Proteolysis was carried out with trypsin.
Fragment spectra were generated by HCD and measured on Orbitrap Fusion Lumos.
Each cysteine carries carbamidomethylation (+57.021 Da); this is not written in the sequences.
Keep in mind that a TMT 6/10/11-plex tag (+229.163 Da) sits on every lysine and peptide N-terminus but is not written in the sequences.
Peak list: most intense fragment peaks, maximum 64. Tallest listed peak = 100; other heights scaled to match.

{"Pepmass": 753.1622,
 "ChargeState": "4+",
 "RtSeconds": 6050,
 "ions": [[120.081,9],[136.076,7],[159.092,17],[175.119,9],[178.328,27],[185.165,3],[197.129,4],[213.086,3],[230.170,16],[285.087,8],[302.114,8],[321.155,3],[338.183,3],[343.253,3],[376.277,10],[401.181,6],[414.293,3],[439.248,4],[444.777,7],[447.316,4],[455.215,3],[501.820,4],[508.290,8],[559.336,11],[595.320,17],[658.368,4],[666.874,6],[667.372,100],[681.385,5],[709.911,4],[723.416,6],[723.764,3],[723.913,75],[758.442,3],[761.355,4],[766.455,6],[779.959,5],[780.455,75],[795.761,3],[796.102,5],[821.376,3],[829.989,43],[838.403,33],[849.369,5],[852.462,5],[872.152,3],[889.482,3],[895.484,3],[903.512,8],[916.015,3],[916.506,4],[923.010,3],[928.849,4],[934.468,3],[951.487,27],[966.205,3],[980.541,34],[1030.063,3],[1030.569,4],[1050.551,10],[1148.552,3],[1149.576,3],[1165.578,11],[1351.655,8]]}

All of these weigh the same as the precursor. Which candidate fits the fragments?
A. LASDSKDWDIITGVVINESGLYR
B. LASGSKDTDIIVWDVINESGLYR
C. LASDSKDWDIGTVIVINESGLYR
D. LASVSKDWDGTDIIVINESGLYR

B; LASGSKDTDIIVWDVINESGLYR. Match counts for b and y ions: 12 for A, 18 for B, 12 for C and 11 for D.

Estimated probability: 0.99
Peak identities:
m/z 136.076: immonium Y
m/z 159.092: immonium W
m/z 175.119: y1
m/z 230.170: cleaved tag
m/z 302.114: internal-WD
m/z 321.155: y2-NH3
m/z 338.183: y2
m/z 343.253: b1
m/z 401.181: internal-VWD
m/z 414.293: b2
m/z 501.820: b6^2
m/z 508.290: y4
m/z 559.336: b7^2
m/z 595.320: y5
m/z 658.368: b9-H2O^2
m/z 667.372: b9^2
m/z 723.913: b10^2
m/z 780.455: b11^2
m/z 821.376: y7-NH3
m/z 829.989: b12^2
m/z 838.403: y7
m/z 934.468: y8-NH3
m/z 951.487: y8
m/z 980.541: b14^2
m/z 1050.551: y9
m/z 1148.552: y10-NH3
m/z 1165.578: y10
m/z 1351.655: y11